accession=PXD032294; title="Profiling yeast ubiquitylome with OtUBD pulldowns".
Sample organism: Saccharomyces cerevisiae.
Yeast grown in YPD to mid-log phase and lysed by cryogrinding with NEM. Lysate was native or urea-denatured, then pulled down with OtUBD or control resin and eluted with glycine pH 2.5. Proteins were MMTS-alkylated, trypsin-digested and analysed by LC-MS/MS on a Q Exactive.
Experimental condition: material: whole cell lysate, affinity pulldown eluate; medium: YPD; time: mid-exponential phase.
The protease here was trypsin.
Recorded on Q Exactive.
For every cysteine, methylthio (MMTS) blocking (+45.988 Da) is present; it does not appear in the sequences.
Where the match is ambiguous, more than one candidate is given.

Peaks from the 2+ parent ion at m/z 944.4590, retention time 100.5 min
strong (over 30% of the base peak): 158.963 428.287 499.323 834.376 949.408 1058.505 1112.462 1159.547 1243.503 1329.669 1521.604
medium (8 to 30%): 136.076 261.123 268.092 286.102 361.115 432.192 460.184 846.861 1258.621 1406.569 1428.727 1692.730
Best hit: GMGDVVAVTGDGTNDAPALK
Assignment confidence: 90%
Modifications: none
Calculated monoisotopic mass: 1886.9044 Da
Precursor mass error: -0.5 ppm
Backbone bonds with an ion: 8 of 19
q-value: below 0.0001
Source protein: Calcium-transporting ATPase 2 (PMC1, P38929)
Residues: 831-850
Protein's organism: Saccharomyces cerevisiae
Observed mass: 1886.903 Da
Fragment annotation: y4 at 428.29, y5 at 499.32, y11 at 1058.51, y12 at 1159.55, y13 at 1258.62, y14 at 1329.67, y15 at 1428.73, b4 at 361.12, b5 at 460.18, a5 at 432.19